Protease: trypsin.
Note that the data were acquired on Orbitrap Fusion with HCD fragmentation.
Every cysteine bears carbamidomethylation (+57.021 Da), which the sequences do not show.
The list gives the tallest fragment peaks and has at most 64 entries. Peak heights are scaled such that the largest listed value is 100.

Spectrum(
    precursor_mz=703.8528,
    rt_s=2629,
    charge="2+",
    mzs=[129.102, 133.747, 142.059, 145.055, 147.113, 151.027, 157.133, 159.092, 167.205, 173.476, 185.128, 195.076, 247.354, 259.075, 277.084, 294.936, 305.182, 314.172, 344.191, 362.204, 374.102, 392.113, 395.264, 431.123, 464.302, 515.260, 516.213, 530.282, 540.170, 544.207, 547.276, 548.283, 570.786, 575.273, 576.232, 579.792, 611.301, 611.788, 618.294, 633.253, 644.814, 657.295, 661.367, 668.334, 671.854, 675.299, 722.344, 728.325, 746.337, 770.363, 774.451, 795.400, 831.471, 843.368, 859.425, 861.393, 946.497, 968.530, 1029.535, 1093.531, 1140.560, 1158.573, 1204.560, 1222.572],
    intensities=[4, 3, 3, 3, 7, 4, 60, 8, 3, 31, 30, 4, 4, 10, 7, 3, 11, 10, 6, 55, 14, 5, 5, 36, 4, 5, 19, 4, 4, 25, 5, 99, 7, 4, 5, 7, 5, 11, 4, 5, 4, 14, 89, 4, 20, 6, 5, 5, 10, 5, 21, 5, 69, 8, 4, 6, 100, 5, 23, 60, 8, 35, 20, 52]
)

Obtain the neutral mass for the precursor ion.
It is 1405.691 Da, since (m/z − 1.00728) × 2 gives that value.

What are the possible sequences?
AIEM[+15.9949]DGLLWGSAK (prob. 0.99)

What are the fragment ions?
y(1)-H2O 129.102, y(1) 147.113, a(2) 157.133, Imm-W 159.092, b(2) 185.128, int EM[+15.9949]-H2O 259.075, int EM[+15.9949] 277.084, y(3) 305.182, b(3) 314.172, y(4)-H2O 344.191, y(4) 362.204, int EM[+15.9949]D-H2O 374.102, int EM[+15.9949]D 392.113, y(10)++ 547.276, y(5) 548.283, b(5) 576.232, y(11)-CH4SO++ 579.792, y(11)++ 611.788, b(6) 633.253, y(6) 661.367, y(12)++ 668.334, parent-CH4SO++ 671.854, b(7)-H2O 728.325, b(7) 746.337, y(7) 774.451, y(8) 831.471, b(8) 859.425, y(9) 946.497, y(10)-CH4SO 1029.535, y(10) 1093.531, y(11)-CH4SO 1158.573, y(11)-H2O 1204.560, y(11) 1222.572